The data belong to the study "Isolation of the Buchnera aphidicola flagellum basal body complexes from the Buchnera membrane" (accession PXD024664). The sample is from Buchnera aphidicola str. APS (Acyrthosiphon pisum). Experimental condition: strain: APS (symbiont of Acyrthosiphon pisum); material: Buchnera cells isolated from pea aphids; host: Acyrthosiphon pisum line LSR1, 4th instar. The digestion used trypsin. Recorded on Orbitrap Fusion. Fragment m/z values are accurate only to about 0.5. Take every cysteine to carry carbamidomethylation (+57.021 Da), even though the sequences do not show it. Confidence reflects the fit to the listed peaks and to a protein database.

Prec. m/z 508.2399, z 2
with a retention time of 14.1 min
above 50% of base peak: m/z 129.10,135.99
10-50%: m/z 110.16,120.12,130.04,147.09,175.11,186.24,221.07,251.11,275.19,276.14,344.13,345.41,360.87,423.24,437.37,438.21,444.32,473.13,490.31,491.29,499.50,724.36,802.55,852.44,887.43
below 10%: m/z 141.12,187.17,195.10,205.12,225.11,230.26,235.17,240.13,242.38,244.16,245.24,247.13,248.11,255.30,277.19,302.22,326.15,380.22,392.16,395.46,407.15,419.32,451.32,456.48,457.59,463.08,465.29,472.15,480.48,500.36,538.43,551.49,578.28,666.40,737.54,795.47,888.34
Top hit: YGEDFEKK 80%; alternatively KYGEDFEK 10%
More than one sequence is compatible with the scan.
Measured neutral mass: 1014.465 Da
Fragment annotation for the first candidate:
y1: 147.09
y2: 275.19
y4: 551.49
y5: 666.40
y6: 795.47
y7: 852.44
b2: 221.07
b4: 465.29
y1-H2O: 129.10
precursor-H2O^2: 499.50
F immonium: 120.12